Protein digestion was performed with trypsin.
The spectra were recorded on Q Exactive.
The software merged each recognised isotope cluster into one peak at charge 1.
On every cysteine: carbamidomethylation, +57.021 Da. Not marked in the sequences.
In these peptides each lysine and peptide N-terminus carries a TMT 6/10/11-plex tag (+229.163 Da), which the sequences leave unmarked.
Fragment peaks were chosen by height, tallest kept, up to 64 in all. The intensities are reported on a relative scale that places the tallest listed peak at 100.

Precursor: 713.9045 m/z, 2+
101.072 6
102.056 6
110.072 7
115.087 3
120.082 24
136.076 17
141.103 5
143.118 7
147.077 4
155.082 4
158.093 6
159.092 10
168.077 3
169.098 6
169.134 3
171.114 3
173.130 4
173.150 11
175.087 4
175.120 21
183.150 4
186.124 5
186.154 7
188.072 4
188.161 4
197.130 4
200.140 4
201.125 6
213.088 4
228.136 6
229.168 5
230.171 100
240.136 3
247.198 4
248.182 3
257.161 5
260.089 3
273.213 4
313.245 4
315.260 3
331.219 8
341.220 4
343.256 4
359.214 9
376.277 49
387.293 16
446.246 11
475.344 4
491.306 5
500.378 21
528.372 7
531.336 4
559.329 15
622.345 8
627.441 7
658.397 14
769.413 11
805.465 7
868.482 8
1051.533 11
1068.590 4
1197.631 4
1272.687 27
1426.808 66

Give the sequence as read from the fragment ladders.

The precursor appears at m/z 713.9045 with charge 2+; its neutral mass is 1425.794 Da.

Take water plus a proton (19.018) as the start and read the y series from the C-terminus:
y1 376.277: +357.259 = K(+229.16)
y2 491.306: +115.029 = D
y3 622.345: +131.039 = M
y4 769.413: +147.068 = F
y5 868.482: +99.069 = V
y7 1068.590: +200.108 = a gap consistent with L/I + S, or T + V
Step from the final y ion to the whole peptide (MH+): 358.21 = E with the terminal +229.16

b-ion ladder, read starting at the N-terminus, from a single proton (1.007):
b1 359.214: +358.207 = E with the terminal +229.16
b2 446.246: +87.032 = S
b3 559.329: +113.083 = L/I
b4 658.397: +99.068 = V
b5 805.465: +147.068 = F
b7 1051.533: +246.068 = a gap consistent with D + M
From the last b ion to the whole peptide (MH+ - H2O): 357.26 = K(+229.16)

Spectrum assigned to ESLVFMDK (calc. 1425.794 Da). The mass differences alone cannot distinguish L from I.

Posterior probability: 99%
Annotated peaks: 376.277 = y1 +K; 491.306 = y2 +D; 622.345 = y3 +M; 769.413 = y4 +F; 868.482 = y5 +V; 1068.590 = y7 +SL; 359.214 = b1 +E; 446.246 = b2 +S; 559.329 = b3 +L; 658.397 = b4 +V; 805.465 = b5 +F; 1051.533 = b7 +MD; 331.219 = a1; 531.336 = a3; 1426.808 = precursor; 102.056 = Imm-E; 120.082 = Imm-F; 230.171 = tag ion